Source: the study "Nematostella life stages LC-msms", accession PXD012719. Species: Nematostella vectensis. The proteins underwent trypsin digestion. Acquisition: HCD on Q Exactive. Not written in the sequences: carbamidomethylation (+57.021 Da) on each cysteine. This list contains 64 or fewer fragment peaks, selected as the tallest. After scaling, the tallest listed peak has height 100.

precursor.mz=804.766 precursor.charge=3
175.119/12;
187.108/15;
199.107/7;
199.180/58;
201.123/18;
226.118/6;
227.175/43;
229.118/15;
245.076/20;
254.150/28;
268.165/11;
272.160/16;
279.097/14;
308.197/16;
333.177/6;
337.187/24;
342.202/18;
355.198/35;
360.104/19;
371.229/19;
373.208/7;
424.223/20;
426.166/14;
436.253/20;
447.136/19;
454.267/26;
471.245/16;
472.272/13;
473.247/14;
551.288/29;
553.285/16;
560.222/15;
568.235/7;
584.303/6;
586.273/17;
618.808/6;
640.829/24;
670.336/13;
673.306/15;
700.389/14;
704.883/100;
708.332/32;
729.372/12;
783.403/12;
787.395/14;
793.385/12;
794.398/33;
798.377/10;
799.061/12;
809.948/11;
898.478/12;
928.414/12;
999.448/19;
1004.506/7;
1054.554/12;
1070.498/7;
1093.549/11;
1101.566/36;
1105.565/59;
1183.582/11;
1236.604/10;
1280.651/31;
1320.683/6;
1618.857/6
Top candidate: IIIDSHDPKLPEGTIVDMYKK, strong
PTMs: none; Molecular formula: C109H178N26O33S; Theoretical neutral mass: 2411.2770 Da; Share of listed intensity explained: 31%; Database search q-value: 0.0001; Protein: 2-oxoisovalerate dehydrogenase subunit alpha (NEMVEDRAFT_v1g183894, A7RZV6); Residues: 86-106; Taxon: Nematostella vectensis; Stretches of unproven order: I3-D7, P8-L10, G13-I15, V16-K21
Ions assigned: a2 (199.180), b2 (227.175), int. GTI-H2O (254.150), int. GTI (272.160), int. IID (342.202), int. GTIV (371.229), int. DPKL (454.267), y11^2 (640.829), y19^3 (729.372), y6 (783.403), b7 (794.398), y14^2 (809.948), y9 (1054.554), y19^2 (1093.549), y10 (1183.582), y11 (1280.651), y14 (1618.857)